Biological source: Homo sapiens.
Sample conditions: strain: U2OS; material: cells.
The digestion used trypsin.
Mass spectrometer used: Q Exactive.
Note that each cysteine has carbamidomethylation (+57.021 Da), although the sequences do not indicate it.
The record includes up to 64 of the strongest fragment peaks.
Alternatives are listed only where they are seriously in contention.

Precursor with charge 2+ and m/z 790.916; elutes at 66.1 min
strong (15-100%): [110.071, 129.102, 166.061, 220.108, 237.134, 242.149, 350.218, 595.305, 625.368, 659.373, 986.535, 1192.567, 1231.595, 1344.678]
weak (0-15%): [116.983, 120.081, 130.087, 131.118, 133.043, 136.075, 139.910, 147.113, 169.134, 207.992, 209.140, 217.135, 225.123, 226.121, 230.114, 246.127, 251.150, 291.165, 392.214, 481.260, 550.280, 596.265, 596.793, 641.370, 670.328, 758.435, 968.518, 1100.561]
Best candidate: VHLMNPMVPGLTGSK
Reliability: very strong, 99%
PTMs: none
Chemical formula: C69H117N19O19S2
Intensity explained: 67%
Cleavages seen: 9 of 14
Protein: Tyrosine--tRNA ligase, cytoplasmic (YARS1, P54577)
Position in protein: 208-222
Organism: Homo sapiens
Fragment assignments: 110.071 imm. H, 129.102 y1-H2O, 130.087 y1-NH3, 147.113 y1, 209.140 a2, 237.134 b2, 251.150 int. HL, 291.165 y3, 350.218 b3, 392.214 y4, 481.260 b4, 595.305 b5, 641.370 y7-H2O, 659.373 y7, 758.435 y8, 968.518 y10-H2O, 986.535 y10, 1100.561 y11, 1231.595 y12, 1344.678 y13